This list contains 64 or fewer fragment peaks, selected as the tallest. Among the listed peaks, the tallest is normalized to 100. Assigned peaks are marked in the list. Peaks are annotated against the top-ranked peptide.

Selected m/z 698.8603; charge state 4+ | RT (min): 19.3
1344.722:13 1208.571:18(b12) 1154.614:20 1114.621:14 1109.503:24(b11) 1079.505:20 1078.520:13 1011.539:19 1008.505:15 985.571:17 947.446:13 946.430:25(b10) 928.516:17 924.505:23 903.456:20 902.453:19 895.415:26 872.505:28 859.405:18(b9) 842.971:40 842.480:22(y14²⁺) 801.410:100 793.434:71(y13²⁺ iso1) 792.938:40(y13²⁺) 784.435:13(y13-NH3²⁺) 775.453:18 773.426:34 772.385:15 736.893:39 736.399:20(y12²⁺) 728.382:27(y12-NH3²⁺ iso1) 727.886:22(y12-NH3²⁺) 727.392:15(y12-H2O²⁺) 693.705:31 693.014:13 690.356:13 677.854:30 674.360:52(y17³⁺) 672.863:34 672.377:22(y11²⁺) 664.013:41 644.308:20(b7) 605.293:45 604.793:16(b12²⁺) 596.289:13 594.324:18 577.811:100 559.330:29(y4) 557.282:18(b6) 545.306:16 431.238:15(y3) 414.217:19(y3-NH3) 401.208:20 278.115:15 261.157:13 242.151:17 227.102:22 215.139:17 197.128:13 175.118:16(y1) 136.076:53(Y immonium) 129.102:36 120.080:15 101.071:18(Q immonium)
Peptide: GRTQGGSQSSYVLQTEELVVNKQQR - very strong
PTMs: none; Chemical formula: C116H194N38O42; Calculated mass: 2791.4213 Da; Precursor mass error: -3.3 ppm; Cleavages seen: 12 of 24; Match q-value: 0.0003; Precursor neutral mass: 2791.412 Da

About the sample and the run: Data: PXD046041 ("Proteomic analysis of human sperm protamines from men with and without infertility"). Species of origin: Homo sapiens. Experimental condition: material: sperm; extract: acid-extracted protamines, gel bands of protamine 1 and 2. Enzyme used for proteolysis: trypsin. The peptides were measured on Orbitrap Fusion Lumos.